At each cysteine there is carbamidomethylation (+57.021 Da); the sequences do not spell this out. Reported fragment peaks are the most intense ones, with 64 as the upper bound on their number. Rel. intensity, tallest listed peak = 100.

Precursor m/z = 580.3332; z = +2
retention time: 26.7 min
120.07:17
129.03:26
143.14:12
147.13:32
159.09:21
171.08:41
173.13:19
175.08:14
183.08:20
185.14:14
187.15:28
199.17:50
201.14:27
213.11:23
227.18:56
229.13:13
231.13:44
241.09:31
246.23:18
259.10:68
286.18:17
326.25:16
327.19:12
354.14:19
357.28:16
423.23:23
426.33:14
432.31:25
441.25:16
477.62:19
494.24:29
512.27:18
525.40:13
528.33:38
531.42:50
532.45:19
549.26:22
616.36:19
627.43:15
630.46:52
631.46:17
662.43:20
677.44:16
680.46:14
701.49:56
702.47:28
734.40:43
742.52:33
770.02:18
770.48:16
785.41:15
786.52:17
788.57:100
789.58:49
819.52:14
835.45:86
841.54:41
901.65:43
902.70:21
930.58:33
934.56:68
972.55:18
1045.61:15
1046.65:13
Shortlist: {"EELSAVVSVVK": 0.99}
Mods: none
Calculated mass: 1158.6496 Da
Matched intensity: 40%
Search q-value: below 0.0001
Residues whose order the peaks leave open: S8-V9
Ion assignments:
120.07:17 (?)
129.03:26 (?)
143.14:12 (?)
147.13:32 (y1)
159.09:21 (?)
171.08:41 (?)
173.13:19 (?)
175.08:14 (?)
183.08:20 (?)
185.14:14 (?)
187.15:28 (?)
199.17:50 (?)
201.14:27 (?)
213.11:23 (?)
227.18:56 (?)
229.13:13 (?)
231.13:44 (a2)
241.09:31 (b2-H2O)
246.23:18 (y2)
259.10:68 (b2)
286.18:17 (?)
326.25:16 (?)
327.19:12 (?)
354.14:19 (b3-H2O)
357.28:16 (?)
423.23:23 (?)
426.33:14 (?)
432.31:25 (y4)
441.25:16 (b4-H2O)
477.62:19 (?)
494.24:29 (?)
512.27:18 (b5-H2O)
525.40:13 (?)
528.33:38 (?)
531.42:50 (y5)
532.45:19 (y5 iso1)
549.26:22 (?)
616.36:19 (?)
627.43:15 (?)
630.46:52 (y6)
631.46:17 (y6 iso1)
662.43:20 (?)
677.44:16 (?)
680.46:14 (?)
701.49:56 (y7)
702.47:28 (y7 iso1)
734.40:43 (?)
742.52:33 (?)
770.02:18 (?)
770.48:16 (y8-H2O)
785.41:15 (?)
786.52:17 (?)
788.57:100 (y8)
789.58:49 (y8 iso1)
819.52:14 (?)
835.45:86 (?)
841.54:41 (?)
901.65:43 (y9)
902.70:21 (y9 iso1)
930.58:33 (?)
934.56:68 (?)
972.55:18 (?)
1045.61:15 (?)
1046.65:13 (?)

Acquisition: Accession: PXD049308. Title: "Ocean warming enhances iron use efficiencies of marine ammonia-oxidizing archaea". The analysed material came from Nitrosopumilus maritimus SCM1. Sample details: strain: SCM1; material: whole cells; medium: trace metal clean medium with 1 mM ammonia. The digestion used trypsin. Data acquired on Orbitrap Fusion. The fragment scans are low resolution (about ±0.5 m/z).